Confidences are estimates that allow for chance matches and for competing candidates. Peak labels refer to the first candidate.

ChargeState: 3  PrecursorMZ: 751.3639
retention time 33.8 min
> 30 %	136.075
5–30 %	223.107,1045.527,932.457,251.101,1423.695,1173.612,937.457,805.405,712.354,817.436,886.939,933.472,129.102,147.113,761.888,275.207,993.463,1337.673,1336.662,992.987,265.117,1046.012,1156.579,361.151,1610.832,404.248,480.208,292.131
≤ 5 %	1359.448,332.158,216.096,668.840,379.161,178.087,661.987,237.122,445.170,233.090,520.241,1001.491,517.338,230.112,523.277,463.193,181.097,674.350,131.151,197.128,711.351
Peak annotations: 147.113 -> y1, 275.207 -> y2, 404.248 -> y3, 517.338 -> y4, 817.436 -> y7, 932.457 -> y8, 523.277 -> y9++, 1173.612 -> y10, 1336.662 -> y11, 668.840 -> y11++, 1423.695 -> y12, 712.354 -> y12++, 761.888 -> y13++, 805.405 -> y14++, 886.939 -> y15++, 937.457 -> y16++, 1001.491 -> y17++, 251.101 -> b2, 379.161 -> b3, 480.208 -> b4, 129.102 -> y1-H2O, 1156.579 -> y10-NH3, 992.987 -> y17-NH3++, 233.090 -> b2-H2O, 361.151 -> b3-H2O, 223.107 -> a2, 216.096 -> int SQ, 230.112 -> int QT, 237.122 -> int TY-CO, 265.117 -> int TY, 292.131 -> int YQ, 520.241 -> int YQLD, 136.075 -> immonium Y, 1337.673 -> y11 iso1
Candidate sequences:
1. YSQTYSVSYQLDNGEIEKK [firm, 99%]
Mods: none | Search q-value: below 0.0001 | Taxon: Caenorhabditis elegans | Observed mass: 2251.070 Da | Order taken from the database: Y1-S2, N13-E15

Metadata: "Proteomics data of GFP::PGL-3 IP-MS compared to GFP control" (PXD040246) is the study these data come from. Origin (species): Caenorhabditis elegans. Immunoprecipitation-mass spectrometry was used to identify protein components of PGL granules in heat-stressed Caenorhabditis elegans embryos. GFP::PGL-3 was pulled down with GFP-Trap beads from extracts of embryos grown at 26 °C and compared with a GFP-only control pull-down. The digestion used trypsin. Instrument: Orbitrap Exploris 480, HCD.